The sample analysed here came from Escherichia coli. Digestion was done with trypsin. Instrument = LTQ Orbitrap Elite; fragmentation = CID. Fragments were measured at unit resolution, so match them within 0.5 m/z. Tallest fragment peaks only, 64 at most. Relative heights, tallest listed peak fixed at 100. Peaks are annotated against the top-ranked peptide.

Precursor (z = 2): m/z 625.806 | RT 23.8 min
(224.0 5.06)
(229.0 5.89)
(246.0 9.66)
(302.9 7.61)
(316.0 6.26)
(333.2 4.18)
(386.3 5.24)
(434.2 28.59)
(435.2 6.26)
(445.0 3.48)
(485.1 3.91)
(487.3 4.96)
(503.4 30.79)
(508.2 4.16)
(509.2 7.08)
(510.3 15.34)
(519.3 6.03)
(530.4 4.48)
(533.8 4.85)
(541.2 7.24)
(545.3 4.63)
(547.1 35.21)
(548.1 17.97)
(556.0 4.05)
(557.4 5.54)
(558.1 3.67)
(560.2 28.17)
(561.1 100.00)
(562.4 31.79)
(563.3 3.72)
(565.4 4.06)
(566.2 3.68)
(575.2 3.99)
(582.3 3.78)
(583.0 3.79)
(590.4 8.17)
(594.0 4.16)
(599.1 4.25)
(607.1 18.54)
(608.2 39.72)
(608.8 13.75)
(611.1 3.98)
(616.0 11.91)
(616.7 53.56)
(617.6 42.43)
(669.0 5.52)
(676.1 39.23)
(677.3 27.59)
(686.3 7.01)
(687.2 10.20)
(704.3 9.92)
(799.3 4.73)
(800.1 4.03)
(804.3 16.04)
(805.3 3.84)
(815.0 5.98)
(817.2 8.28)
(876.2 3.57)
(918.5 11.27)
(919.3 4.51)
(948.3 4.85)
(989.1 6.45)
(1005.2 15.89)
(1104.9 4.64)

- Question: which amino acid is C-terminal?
  Residue: arginine (R).

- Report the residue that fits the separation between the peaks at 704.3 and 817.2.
  With a residue mass of 113.1, leucine or isoleucine (L/I) matches the gap of 112.9.

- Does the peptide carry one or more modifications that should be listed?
  Nope.

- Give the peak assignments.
  302.9 -> y2 +QR, 434.2 -> y3 +M, 547.1 -> y4 +L, 676.1 -> y5 +E, 804.3 -> y6 +K, 918.5 -> y7 +N, 1005.2 -> y8 +S, 503.4 -> y8++, 560.2 -> y9++ +N, 246.0 -> b2 +MN, 575.2 -> b5 +SNK, 704.3 -> b6 +E, 817.2 -> b7 +L, 948.3 -> b8 +M, 229.0 -> b2-NH3, 316.0 -> b3-NH3, 558.1 -> b5-NH3, 686.3 -> b6-H2O, 687.2 -> b6-NH3, 799.3 -> b7-H2O, 616.7 -> precursor-H2O++, 435.2 -> y3 isotope, 805.3 -> y6 isotope, 919.3 -> y7 isotope

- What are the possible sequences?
  MNSNKELMQR, almost certain

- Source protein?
  4-aminobutyrate aminotransferase GabT (gabT, P22256), residues 1 to 10.